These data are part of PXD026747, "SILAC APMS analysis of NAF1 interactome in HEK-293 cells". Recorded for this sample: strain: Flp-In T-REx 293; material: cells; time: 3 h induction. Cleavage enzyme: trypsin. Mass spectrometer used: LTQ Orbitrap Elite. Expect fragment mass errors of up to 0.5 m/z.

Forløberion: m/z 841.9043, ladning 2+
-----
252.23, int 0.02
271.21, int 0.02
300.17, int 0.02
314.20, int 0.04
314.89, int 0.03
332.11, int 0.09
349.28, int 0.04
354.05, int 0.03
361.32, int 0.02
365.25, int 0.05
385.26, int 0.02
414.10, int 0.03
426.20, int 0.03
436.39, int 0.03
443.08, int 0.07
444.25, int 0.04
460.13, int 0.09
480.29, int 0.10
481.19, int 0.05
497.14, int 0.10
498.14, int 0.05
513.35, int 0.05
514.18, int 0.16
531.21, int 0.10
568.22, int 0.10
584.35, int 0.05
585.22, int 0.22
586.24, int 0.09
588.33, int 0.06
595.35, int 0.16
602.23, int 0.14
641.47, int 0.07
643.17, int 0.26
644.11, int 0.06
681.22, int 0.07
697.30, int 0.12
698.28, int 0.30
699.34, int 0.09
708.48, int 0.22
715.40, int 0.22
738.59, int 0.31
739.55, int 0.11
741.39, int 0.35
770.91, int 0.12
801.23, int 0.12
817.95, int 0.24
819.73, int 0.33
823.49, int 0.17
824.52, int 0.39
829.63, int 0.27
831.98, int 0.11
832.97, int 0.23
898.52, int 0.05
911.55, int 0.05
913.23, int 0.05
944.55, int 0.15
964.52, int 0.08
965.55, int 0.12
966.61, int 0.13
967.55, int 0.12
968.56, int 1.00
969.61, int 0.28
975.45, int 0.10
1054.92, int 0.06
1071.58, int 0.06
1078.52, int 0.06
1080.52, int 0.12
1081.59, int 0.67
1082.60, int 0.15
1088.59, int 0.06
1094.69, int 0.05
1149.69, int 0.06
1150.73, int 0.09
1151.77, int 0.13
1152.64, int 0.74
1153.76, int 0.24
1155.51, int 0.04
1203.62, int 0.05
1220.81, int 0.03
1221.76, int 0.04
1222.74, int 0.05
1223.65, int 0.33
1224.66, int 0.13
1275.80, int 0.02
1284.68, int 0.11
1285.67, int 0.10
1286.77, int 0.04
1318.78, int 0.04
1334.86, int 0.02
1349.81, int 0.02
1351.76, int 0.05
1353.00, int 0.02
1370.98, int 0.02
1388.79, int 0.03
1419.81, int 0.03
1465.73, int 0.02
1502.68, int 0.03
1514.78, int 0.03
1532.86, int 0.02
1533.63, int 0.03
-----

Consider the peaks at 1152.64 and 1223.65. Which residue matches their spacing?
They sit 71.01 apart, and that matches alanine (A) (residue mass 71.04).

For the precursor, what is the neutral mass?
1681.794 Da; that is (m/z − 1.00728) times 2.

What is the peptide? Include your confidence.
C(cam)GNQAAIMELDDTLK(+4) (confident)

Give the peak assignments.
b3-H2O (314.20), b3 (332.11), y3 (365.25), b4-NH3 (443.08), b4 (460.13), y4 (480.29), b5-H2O (513.35), b5-NH3 (514.18), b5 (531.21), b6-H2O (584.35), b6-NH3 (585.22), b6-NH3 iso1 (586.24), y5 (595.35), b6 (602.23), b7-H2O (697.30), b7-NH3 (698.28), b7-NH3 iso1 (699.34), y6 (708.48), b7 (715.40), prec-H2O++ (832.97), y8 (968.56), y8 iso1 (969.61), b9 (975.45), b10-NH3 (1071.58), y9 (1081.59), y9 iso1 (1082.60), b10 (1088.59), y10 (1152.64), y10 iso1 (1153.76), b11 (1203.62), y11 (1223.65), y11 iso1 (1224.66), y12 (1351.76), y13 (1465.73), b14-H2O (1514.78)

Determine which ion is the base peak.
You are looking at y8 at m/z 968.56, which corresponds to the last 8 residues (MELDDTLK), charge 1+.

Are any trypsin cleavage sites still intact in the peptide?
No missed cleavages.

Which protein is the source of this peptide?
Serine/threonine-protein phosphatase 2A catalytic subunit alpha isoform (PPP2CA, P67775), residues 269 to 283; it is shared, with other genes numbering 1.